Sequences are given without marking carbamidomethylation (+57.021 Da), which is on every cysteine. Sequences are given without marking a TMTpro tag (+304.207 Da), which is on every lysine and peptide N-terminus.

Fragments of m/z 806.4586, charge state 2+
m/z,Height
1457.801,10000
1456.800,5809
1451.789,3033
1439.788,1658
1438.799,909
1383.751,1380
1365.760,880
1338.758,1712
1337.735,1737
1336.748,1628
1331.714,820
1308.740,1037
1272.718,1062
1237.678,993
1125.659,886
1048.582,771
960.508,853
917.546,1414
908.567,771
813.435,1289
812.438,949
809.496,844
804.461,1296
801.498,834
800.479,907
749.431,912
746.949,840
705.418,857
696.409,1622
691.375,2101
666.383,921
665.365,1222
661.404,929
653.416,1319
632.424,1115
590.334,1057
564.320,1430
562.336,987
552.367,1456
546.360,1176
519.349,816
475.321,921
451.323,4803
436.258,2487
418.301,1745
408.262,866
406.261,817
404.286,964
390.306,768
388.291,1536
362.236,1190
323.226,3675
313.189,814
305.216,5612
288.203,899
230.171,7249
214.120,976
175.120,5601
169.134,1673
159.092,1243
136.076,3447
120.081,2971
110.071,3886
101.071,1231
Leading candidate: MQTFFTTK
Chance of being right: 99%
Other candidates: n/a
PTMs: only the fixed ones; Molecular formula: C62[13C]14H120N12[15N]4O19S; Precursor error: +2.4 ppm; Bond coverage: 7 of 7; Protein: Sodium/potassium/calcium exchanger 4 (Slc24a4, Q8CGQ8); Residues: 251-258; Taxon: Mus musculus; Order not shown by the fragments: none
Identified fragments:
101.071,immonium Q
120.081,immonium F
305.216,cleaved tag
408.262,a1
436.258,b1
451.323,y1
552.367,y2
564.320,b2
653.416,y3
665.365,b3
800.479,y4
812.438,b4
1048.582,y6

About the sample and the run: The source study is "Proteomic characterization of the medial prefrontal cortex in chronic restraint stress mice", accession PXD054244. The sample was obtained from Mus musculus. Recorded for this sample: material: medial prefrontal cortex. The protease here was trypsin. Note that the instrument was Orbitrap Fusion Lumos.